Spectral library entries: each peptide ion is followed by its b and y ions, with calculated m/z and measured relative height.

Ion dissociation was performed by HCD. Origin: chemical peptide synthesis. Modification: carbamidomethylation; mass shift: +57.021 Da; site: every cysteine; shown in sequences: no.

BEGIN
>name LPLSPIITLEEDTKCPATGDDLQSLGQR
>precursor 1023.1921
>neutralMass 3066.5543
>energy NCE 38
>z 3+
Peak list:
175.119: 113 "y_1"
211.144: 999 "b_2"
303.178: 30 "y_2"
324.228: 278 "b_3"
360.199: 119 "y_3"
411.260: 276 "b_4"
473.283: 71 "y_4"
508.313: 89 "b_5"
560.315: 135 "y_5"
621.397: 97 "b_6"
679.339: 27 "y_13²⁺"
688.374: 89 "y_6"
734.481: 35 "b_7"
801.458: 350 "y_7"
873.926: 22 "y_16²⁺"
916.485: 254 "y_8"
1031.512: 44 "y_9"
1060.482: 14 "y_19²⁺"
1088.533: 192 "y_10"
1167.547: 26 "y_21²⁺"
1189.581: 180 "y_11"
1190.601: 94 "b_22²⁺"
1260.618: 92 "y_12"
1321.725: 17 "b_12"
1329.158: 17 "y_24²⁺"
1357.671: 741 "y_13"
1517.701: 222 "y_14"
1645.796: 35 "y_15"
1746.844: 32 "y_16"
1861.871: 18 "y_17"
END

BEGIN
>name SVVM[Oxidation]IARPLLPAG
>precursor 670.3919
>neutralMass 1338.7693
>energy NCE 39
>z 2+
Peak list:
147.076: 42 "y_2"
187.108: 375 "b_2"
244.129: 999 "y_3"
286.176: 157 "b_3"
357.213: 53 "y_4"
387.221: 41 "b_7²⁺"
433.212: 80 "b_4"
435.747: 11 "b_8²⁺"
546.296: 12 "b_5"
567.350: 18 "y_6"
723.451: 75 "y_7"
773.434: 53 "b_7"
794.488: 225 "y_8"
907.572: 218 "y_9"
983.571: 67 "b_9"
1054.608: 46 "y_10"
1096.655: 101 "b_10"
1153.676: 14 "y_11"
END

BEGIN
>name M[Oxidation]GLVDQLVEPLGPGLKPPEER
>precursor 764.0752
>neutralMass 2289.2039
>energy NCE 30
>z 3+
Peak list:
175.119: 73 "y_1"
205.064: 436 "b_2"
304.162: 148 "y_2"
314.158: 23 "y_5²⁺"
318.148: 999 "b_3"
378.206: 8 "y_6²⁺"
417.217: 128 "b_4"
511.785: 129 "y_9²⁺"
530.257: 44 "y_4"
532.244: 77 "b_5"
540.296: 188 "y_10²⁺"
596.838: 21 "y_11²⁺"
627.310: 579 "y_5"
645.364: 730 "y_12²⁺"
660.302: 50 "b_6"
709.886: 280 "y_13²⁺"
755.405: 105 "y_6"
759.420: 444 "y_14²⁺"
773.386: 65 "b_7"
815.962: 327 "y_15²⁺"
868.489: 15 "y_7"
879.991: 208 "y_16²⁺"
880.984: 84 "b_17²⁺"
925.510: 23 "y_8"
929.511: 47 "b_18²⁺"
937.505: 578 "y_17²⁺"
987.039: 446 "y_18²⁺"
1001.497: 33 "b_9"
1022.563: 139 "y_9"
1043.581: 32 "y_19²⁺"
1072.092: 35 "y_20²⁺"
1079.584: 131 "y_10"
1192.668: 23 "y_11"
1289.721: 251 "y_12"
1418.764: 81 "y_13"
1517.832: 30 "y_14"
END

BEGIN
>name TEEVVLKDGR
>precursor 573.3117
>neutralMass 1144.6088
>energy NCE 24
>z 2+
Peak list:
231.098: 523 "b_2"
232.140: 999 "y_2"
347.167: 192 "y_3"
360.140: 554 "b_3"
393.745: 200 "y_7²⁺"
458.267: 831 "y_8²⁺"
459.209: 400 "b_4"
475.262: 320 "y_4"
522.788: 151 "y_9²⁺"
558.277: 239 "b_5"
588.346: 630 "y_5"
671.361: 121 "b_6"
687.415: 800 "y_6"
786.483: 391 "y_7"
914.483: 812 "b_8"
915.526: 694 "y_8"
END

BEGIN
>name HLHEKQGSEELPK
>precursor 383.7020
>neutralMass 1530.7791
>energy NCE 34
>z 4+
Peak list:
122.586: 29 "y_2²⁺"
147.113: 270 "y_1"
194.608: 100 "b_3²⁺"
244.166: 999 "y_2"
251.150: 286 "b_2"
357.250: 153 "y_3"
387.206: 62 "b_6²⁺"
388.209: 57 "b_3"
415.717: 38 "b_7²⁺"
459.233: 86 "b_8²⁺"
486.292: 93 "y_4"
517.252: 70 "b_4"
523.754: 97 "b_9²⁺"
588.276: 102 "b_10²⁺"
END

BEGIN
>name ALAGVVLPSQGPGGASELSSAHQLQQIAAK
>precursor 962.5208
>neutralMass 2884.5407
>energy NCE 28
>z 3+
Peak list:
147.113: 14 "y_1"
185.128: 96 "b_2"
218.150: 22 "y_2"
256.166: 149 "b_3"
289.187: 84 "y_3"
313.187: 234 "b_4"
402.271: 54 "y_4"
412.255: 606 "b_5"
450.269: 3 "y_8²⁺"
511.324: 755 "b_6"
518.799: 9 "y_9²⁺"
530.330: 45 "y_5"
597.833: 4 "y_11²⁺"
624.408: 284 "b_7"
641.349: 9 "y_12²⁺"
658.388: 39 "y_6"
697.891: 7 "y_13²⁺"
721.461: 9 "b_8"
771.472: 30 "y_7"
805.928: 7 "y_15²⁺"
808.493: 3 "b_9"
841.447: 3 "y_16²⁺"
869.958: 10 "y_17²⁺"
898.469: 3 "y_18²⁺"
899.531: 29 "y_8"
936.551: 8 "b_10"
946.995: 76 "y_19²⁺"
975.506: 133 "y_20²⁺"
1036.590: 37 "y_9"
1039.535: 22 "y_21²⁺"
1083.051: 40 "y_22²⁺"
1107.627: 15 "y_10"
1114.587: 14 "b_24²⁺"
1131.577: 999 "y_23²⁺"
1188.119: 192 "y_24²⁺"
1194.659: 23 "y_11"
1237.654: 110 "y_25²⁺"
1281.691: 31 "y_12"
1287.188: 4 "y_26²⁺"
1315.698: 9 "y_27²⁺"
1394.775: 15 "y_13"
1523.818: 4 "y_14"
1610.850: 13 "y_15"
END

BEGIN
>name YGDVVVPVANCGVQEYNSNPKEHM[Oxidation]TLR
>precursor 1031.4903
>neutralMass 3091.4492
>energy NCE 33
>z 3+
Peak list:
175.119: 143 "y_1"
221.092: 73 "b_2"
288.203: 52 "y_2"
336.119: 999 "b_3"
337.176: 11 "y_5²⁺"
389.251: 75 "y_3"
435.187: 677 "b_4"
514.271: 35 "y_8²⁺"
534.256: 543 "b_5"
536.286: 69 "y_4"
571.293: 10 "y_9²⁺"
633.324: 106 "b_6"
671.830: 13 "y_11²⁺"
673.345: 143 "y_5"
730.377: 13 "b_7"
753.362: 19 "y_12²⁺"
802.388: 75 "y_6"
817.883: 11 "y_13²⁺"
881.912: 34 "y_14²⁺"
930.483: 14 "y_7"
931.447: 19 "y_15²⁺"
959.957: 42 "y_16²⁺"
1027.535: 188 "y_8"
1039.973: 41 "y_17²⁺"
1096.994: 45 "y_18²⁺"
1132.513: 108 "y_19²⁺"
1141.578: 47 "y_9"
1182.047: 46 "y_20²⁺"
1228.610: 46 "y_10"
1230.573: 534 "y_21²⁺"
1231.578: 341 "b_12"
1280.108: 99 "y_22²⁺"
1329.642: 24 "y_23²⁺"
1330.646: 25 "b_13"
1342.653: 56 "y_11"
1505.717: 64 "y_12"
1634.759: 31 "y_13"
1762.818: 27 "y_14"
1918.908: 14 "y_16"
END

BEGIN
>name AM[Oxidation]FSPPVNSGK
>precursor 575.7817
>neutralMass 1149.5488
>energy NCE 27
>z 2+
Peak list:
147.113: 9 "y_1"
204.134: 16 "y_2"
219.080: 502 "b_2"
291.166: 27 "y_3"
349.695: 56 "y_7²⁺"
366.148: 139 "b_3"
393.211: 5 "y_8²⁺"
405.209: 58 "y_4"
453.180: 130 "b_4"
466.745: 4 "y_9²⁺"
504.278: 7 "y_5"
540.263: 42 "y_10²⁺"
550.233: 7 "b_5"
601.330: 87 "y_6"
698.383: 999 "y_7"
746.354: 9 "b_7"
785.415: 394 "y_8"
860.397: 5 "b_8"
932.484: 670 "y_9"
947.429: 3 "b_9"
END